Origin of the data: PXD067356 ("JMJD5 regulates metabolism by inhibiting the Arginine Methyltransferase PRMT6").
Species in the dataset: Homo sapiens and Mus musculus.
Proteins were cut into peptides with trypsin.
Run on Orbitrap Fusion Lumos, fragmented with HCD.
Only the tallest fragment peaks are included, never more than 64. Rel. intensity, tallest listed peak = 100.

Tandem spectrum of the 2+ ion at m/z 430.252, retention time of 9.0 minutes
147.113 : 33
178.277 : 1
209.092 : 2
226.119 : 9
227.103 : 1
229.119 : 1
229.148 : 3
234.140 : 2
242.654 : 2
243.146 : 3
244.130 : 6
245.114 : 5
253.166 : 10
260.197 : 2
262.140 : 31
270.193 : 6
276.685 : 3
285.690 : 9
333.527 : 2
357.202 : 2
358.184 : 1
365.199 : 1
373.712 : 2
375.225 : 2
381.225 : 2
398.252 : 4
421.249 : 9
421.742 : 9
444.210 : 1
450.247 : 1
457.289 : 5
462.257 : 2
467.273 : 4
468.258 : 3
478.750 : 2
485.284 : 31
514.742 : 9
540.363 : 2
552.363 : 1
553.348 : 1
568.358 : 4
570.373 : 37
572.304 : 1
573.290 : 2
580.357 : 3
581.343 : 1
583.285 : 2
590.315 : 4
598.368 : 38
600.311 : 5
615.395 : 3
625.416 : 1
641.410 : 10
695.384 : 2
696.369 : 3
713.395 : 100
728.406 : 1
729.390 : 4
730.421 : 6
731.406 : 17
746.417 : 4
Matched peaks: 147.113 y1, 229.119 internal ID, 234.140 b4-H2O++, 243.146 b4++, 244.130 y2-H2O, 245.114 y2-NH3, 253.166 b2-NH3, 262.140 y2, 270.193 b2, 357.202 b6++, 365.199 y6-NH3++, 373.712 y6++, 375.225 y3, 381.225 b3-NH3, 398.252 b3, 421.249 precursor-H2O++, 421.742 precursor-NH3++, 444.210 internal QSID, 457.289 a4, 462.257 y4, 467.273 b4-H2O, 468.258 b4-NH3, 485.284 b4, 570.373 a5, 572.304 y5-H2O, 573.290 y5-NH3, 580.357 b5-H2O, 581.343 b5-NH3, 590.315 y5, 598.368 b5, 695.384 b6-H2O, 696.369 b6-NH3, 713.395 b6, 728.406 y6-H2O, 729.390 y6-NH3, 746.417 y6
Proposed peptide: IRQSIDK
Assignment confidence: almost certain, 99%
Chemical formula: C36H66N12O12
Share of listed intensity explained: 79%
Backbone bonds with an ion: 6 of 6
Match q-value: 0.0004
Observed mass: 858.489 Da